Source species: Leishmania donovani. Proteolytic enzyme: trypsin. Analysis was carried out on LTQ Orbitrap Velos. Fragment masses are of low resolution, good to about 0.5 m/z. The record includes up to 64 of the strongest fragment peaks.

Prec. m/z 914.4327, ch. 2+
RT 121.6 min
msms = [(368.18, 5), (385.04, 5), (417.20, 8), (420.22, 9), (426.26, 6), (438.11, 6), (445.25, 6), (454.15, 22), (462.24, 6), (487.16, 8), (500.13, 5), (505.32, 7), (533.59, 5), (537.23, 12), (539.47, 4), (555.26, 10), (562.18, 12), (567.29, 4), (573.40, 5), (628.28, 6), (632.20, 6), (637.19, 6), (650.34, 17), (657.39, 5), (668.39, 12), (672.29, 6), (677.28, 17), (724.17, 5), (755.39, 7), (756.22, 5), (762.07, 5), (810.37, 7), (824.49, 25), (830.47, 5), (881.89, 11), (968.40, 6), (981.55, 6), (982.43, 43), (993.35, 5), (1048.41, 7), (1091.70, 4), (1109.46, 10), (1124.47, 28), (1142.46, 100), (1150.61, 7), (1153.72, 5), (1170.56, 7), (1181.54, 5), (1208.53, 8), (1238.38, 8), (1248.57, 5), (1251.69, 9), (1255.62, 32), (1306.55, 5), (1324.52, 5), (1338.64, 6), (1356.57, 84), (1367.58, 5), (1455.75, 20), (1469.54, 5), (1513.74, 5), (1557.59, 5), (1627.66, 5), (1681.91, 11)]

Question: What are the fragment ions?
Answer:
505.32: y(4)
562.18: y(5) +G
677.28: y(6) +D
824.49: y(7) +F
982.43: y(9) +SA
1142.46: y(10) +C(+57.02)
1255.62: y(11) +I
628.28: y(11)^2+
1356.57: y(12) +T
1455.75: y(13) +V
1627.66: y(15) +DG
573.40: b(6)
1681.91: b(16)
487.16: y(4)-H2O
1124.47: y(10)-H2O
1338.64: y(12)-H2O
454.15: b(5)-H2O
555.26: b(6)-H2O
668.39: b(7)-H2O
1248.57: b(12)-H2O

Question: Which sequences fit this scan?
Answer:
#1 TVDGVTIC(+57.02)SAFDGTQEK (prob. 0.99)